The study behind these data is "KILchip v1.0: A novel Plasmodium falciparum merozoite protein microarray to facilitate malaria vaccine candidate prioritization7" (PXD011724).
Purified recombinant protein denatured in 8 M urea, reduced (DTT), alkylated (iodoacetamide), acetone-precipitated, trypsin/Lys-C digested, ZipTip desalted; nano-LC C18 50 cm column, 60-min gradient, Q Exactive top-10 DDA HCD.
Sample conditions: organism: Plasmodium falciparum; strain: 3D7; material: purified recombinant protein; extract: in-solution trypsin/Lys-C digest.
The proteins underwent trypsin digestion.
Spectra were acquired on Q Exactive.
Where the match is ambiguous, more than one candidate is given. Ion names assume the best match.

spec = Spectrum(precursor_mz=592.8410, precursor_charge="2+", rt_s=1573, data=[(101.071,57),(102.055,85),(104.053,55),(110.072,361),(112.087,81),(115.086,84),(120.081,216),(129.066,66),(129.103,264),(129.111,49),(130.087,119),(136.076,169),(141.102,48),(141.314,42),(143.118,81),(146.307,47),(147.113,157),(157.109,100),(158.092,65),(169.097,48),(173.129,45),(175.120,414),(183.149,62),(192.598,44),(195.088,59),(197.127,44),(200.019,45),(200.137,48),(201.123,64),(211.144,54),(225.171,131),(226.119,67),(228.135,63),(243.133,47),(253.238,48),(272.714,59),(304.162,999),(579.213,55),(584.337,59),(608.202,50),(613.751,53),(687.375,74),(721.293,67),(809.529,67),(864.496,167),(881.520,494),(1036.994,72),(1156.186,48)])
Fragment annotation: 175.120 is y1; 304.162 is y2; 228.135 is b2; 881.520 is b8; 157.109 is y1-H2O; 158.092 is y1-NH3; 864.496 is b8-NH3; 101.071 is a1; 200.137 is a2; 584.337 is precursor-NH3++; 102.055 is Imm-E; 112.087 is Imm-R-NH3
Top candidate: QVVKQGLQER (confidence 0.45)